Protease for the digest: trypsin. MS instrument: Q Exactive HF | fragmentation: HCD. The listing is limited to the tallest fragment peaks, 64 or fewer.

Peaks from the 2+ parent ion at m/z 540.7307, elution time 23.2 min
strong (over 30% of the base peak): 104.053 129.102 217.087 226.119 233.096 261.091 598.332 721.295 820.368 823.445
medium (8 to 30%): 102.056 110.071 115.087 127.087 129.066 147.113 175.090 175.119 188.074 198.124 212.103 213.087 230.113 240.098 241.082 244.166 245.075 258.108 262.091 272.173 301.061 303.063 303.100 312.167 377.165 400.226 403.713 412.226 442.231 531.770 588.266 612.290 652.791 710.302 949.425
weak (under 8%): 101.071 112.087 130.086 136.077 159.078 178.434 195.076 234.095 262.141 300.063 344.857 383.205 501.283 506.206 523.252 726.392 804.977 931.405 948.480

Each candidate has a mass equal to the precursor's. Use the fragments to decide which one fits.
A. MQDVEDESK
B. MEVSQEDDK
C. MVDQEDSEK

(B)
Matching the b and y ions to the spectrum gives 2 for A, 8 for B and 2 for C.

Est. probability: 0.99
Explained peaks: 101.071 Q immonium, 102.056 E immonium, 104.053 M immonium, 129.102 y1-18, 130.086 y1-17, 147.113 y1, 233.096 a2, 261.091 b2, 262.141 y2, 377.165 y3, 506.206 y4, 721.295 y6, 820.368 y7, 931.405 y8-18, 949.425 y8